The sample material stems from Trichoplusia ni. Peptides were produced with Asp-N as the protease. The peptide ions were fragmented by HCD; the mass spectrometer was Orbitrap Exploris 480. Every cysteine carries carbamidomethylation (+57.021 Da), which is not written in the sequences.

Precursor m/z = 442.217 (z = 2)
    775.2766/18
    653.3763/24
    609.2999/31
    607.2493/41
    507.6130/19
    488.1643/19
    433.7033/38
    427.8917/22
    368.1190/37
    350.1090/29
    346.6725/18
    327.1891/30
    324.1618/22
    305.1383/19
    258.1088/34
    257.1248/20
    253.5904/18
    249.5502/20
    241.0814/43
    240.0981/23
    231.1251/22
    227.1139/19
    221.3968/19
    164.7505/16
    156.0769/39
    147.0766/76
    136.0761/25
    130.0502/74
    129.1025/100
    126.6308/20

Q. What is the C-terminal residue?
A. That is glutamine (Q).

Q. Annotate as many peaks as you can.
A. 147.0766: y1 | 653.3763: y5 | 327.1891: y5++ | 368.1190: b3 | 609.2999: b5 | 130.0502: y1-NH3 | 257.1248: y2-H2O | 258.1088: y2-NH3 | 350.1090: b3-H2O | 240.0981: b4-NH3++ | 433.7033: p-NH3++

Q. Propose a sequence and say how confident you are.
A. DDHKIQQ, 98%

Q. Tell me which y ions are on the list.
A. y1 and y5.

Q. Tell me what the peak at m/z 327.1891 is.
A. m/z 327.1891 is assigned as y5++, that is, the last 5 residues (HKIQQ), charge 2+.